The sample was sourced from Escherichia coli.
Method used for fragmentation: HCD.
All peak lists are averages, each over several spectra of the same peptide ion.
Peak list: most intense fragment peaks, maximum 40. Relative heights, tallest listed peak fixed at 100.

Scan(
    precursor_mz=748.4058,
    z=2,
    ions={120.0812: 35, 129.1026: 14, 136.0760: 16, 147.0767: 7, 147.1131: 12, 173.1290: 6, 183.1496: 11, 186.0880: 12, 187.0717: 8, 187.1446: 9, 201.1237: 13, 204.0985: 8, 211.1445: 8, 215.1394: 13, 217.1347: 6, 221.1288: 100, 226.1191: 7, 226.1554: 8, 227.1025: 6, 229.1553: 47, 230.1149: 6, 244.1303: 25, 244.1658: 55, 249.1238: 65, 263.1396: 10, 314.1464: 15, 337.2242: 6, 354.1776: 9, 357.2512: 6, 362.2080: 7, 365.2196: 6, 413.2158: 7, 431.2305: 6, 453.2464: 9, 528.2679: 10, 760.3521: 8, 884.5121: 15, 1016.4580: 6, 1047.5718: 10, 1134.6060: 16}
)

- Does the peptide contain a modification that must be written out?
  None.

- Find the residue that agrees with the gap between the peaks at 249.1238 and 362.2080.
  The separation is 113.0842, consistent with leucine or isoleucine (L/I) at residue mass 113.0841.

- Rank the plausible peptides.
  * TFLSYGLDELIPK, 0.99

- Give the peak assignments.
  147.1131 (y1); 244.1658 (y2); 357.2512 (y3); 884.5121 (y8); 1047.5718 (y9); 1134.6060 (y10); 249.1238 (b2); 362.2080 (b3); 129.1026 (y1-H2O); 226.1554 (y2-H2O); 431.2305 (b4-H2O); 221.1288 (a2); 173.1290 (int LS-CO); 183.1496 (int IP-CO); 201.1237 (int LS); 211.1445 (int IP); 120.0812 (immonium F); 136.0760 (immonium Y)

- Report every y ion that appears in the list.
  y1, y2, y3, y8, y9 and y10.